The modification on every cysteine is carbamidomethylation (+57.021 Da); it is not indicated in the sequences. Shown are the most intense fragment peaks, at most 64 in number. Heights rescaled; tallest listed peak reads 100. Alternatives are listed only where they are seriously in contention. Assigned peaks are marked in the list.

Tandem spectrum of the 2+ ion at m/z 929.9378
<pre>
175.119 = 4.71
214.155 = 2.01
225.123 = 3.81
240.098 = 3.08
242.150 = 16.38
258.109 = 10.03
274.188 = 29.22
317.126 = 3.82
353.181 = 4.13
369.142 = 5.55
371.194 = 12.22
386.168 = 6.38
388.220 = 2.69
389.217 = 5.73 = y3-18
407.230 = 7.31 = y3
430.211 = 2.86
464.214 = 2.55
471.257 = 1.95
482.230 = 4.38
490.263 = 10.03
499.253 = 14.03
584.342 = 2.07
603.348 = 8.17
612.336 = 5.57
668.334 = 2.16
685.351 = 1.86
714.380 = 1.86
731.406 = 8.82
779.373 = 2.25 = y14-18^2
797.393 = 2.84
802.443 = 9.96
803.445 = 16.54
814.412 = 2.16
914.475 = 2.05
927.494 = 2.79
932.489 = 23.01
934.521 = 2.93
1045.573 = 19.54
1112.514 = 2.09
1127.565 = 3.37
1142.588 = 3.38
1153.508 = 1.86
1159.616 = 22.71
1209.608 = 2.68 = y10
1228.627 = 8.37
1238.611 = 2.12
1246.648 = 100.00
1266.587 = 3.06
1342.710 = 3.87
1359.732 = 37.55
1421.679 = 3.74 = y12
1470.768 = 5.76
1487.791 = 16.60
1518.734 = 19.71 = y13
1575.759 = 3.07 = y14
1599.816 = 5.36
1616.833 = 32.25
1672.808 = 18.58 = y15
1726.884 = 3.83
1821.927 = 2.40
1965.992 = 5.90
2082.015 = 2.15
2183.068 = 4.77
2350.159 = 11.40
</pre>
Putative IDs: {"GEPGPPDCDGPLFLPYK": "very likely, 90%"}
PTMs: only the fixed ones
Calculated mass: 1857.8607 Da
Precursor error: +0.2 ppm
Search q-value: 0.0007
Protein match: Ribosome-binding protein 1 (Rrbp1, Q99PL5)
Position in protein: 838-854
Observed mass: 1857.861 Da
Residues the ladder does not order: G1-E2, P6-D7, C8-L14, P15-K17

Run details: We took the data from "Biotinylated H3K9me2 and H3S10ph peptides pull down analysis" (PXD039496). organism=Mus musculus. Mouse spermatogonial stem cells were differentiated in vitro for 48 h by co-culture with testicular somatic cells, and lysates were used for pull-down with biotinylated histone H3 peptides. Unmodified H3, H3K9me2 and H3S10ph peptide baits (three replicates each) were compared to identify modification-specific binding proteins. Sample conditions: strain: EGFP-SSC cell line; material: spermatogonial stem cell lysate; treatment: H3S10ph peptide bait; time: 48 h differentiation co-culture; extract: biotin-streptavidin peptide pull-down, on-bead digest. Protease used: trypsin. Measurements were performed with Orbitrap Fusion Lumos as the instrument. Fragment m/z values are singly charged equivalents where a charge could be assigned, and as recorded otherwise.